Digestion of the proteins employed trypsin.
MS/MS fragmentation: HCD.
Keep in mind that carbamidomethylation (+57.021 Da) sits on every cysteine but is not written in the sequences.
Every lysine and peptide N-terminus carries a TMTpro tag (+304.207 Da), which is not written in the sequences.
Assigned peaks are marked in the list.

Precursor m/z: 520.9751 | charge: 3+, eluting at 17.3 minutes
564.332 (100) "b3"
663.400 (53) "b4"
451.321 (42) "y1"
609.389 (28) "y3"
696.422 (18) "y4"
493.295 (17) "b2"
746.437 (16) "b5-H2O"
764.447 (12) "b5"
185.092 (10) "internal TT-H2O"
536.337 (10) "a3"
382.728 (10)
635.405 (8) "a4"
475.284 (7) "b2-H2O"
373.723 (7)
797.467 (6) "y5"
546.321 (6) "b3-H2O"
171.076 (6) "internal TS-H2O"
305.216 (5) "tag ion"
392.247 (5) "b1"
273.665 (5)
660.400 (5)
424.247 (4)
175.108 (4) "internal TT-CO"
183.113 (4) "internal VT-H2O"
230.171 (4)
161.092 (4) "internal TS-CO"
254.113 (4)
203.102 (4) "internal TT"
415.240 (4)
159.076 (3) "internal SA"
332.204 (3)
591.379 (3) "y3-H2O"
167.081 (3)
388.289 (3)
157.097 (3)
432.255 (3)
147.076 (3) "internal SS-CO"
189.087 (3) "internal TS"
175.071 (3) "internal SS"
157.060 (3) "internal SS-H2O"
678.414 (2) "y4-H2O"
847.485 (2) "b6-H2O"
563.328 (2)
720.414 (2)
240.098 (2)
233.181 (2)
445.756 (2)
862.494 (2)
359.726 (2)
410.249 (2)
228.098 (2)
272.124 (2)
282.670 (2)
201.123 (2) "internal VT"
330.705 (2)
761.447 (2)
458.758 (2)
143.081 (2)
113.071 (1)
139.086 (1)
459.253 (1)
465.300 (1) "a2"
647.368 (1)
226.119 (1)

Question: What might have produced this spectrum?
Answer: STAVTTSSAK (prob. 0.99)